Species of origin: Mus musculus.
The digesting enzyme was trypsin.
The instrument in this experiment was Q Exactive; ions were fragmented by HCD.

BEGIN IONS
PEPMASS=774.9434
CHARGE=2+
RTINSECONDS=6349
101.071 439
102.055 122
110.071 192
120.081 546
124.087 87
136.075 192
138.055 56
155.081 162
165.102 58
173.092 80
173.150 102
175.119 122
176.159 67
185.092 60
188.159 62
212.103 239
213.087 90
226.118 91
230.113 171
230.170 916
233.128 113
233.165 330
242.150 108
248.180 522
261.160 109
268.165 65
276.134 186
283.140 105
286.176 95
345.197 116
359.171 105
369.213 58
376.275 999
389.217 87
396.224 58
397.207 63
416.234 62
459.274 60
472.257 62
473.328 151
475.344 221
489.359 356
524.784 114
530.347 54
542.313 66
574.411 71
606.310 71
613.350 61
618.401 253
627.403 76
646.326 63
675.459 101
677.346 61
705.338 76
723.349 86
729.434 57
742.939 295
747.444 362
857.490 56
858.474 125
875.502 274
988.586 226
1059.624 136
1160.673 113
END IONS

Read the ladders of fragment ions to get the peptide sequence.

The precursor is at m/z 774.9434, its charge is 2+, and its neutral mass is 1547.872 Da.

y series from the C-terminal end, starting value H2O + H+ (19.018):
y1 376.275: +357.257 = K(+229.16)
y2 489.359: +113.084 = L/I
y3 618.401: +129.042 = E
y4 747.444: +129.043 = E
y5 875.502: +128.058 = Q
y6 988.586: +113.084 = L/I
y7 1059.624: +71.038 = A
y8 1160.673: +101.049 = T
Spacing between the final y ion and MH+: 388.21 = a gap that this step does not resolve

The b ladder begins at 1.007 (a proton) and is read from the N-terminus:
b2 261.160: +260.153 = a gap (could be F + L/I, in either order)
b3 389.217: +128.057 = Q

Result: <260.153>QTALQEELK[+229.1629], incomplete where a mass is shown. Read L as L or I.

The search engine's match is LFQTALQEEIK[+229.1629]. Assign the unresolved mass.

LF accounts for the 260.153 gap (calc. 260.152).
Calculated mass 1547.876 Da; observed 1547.872 Da.

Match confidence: 0.99
Annotation: 376.275 is y1+, 230.170 is intact tag, 120.081 is imm. F, 101.071 is imm. Q, 747.444 is y4+, 489.359 is y2+, 233.165 is a2+, 875.502 is y5+, 618.401 is y3+, 988.586 is y6+, 1059.624 is y7+, 858.474 is y5-NH3+, 102.055 is imm. E, 1160.673 is y8+, 261.160 is b2+, 286.176 is TAL internal, 389.217 is b3+, 268.165 is TAL-H2O internal, 472.257 is b4-H2O+, 729.434 is y4-H2O+, 857.490 is y5-H2O+